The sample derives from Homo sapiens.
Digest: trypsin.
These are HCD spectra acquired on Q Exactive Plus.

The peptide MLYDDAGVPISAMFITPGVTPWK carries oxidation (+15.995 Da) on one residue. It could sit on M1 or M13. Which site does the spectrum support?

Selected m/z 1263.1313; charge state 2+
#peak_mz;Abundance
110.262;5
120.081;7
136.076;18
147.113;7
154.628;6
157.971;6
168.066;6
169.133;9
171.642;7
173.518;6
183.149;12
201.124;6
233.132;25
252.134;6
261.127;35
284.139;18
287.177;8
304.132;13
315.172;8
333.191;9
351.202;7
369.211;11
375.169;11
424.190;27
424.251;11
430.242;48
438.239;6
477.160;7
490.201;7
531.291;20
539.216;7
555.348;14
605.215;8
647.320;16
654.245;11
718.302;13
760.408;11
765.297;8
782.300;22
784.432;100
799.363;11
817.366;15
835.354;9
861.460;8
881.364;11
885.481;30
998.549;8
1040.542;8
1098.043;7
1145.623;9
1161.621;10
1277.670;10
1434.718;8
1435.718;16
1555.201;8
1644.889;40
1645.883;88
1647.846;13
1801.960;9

ion(s): b2 at 261.127, b3 at 424.190 and y15 at 1644.889 | fits: M1 | does not fit: M13. The modification is located at M1, i.e. M(ox)LYDDAGVPISAMFITPGVTPWK.

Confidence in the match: high, 99%
Explained peaks: 147.113 is y1, 333.191 is y2, 430.242 is y3, 531.291 is y4, 784.432 is y7, 885.481 is y8, 998.549 is y9, 1145.623 is y10, 1434.718 is y13, 1644.889 is y15, 261.127 is b2, 424.190 is b3, 539.216 is b4, 654.245 is b5, 782.300 is b7, 881.364 is b8, 718.302 is b7-CH4SO, 817.366 is b8-CH4SO, 233.132 is a2, 201.124 is internal-IS, 284.139 is internal-PW, 369.211 is internal-PISA, 647.320 is internal-PISAMF, 120.081 is Imm-F, 136.076 is Imm-Y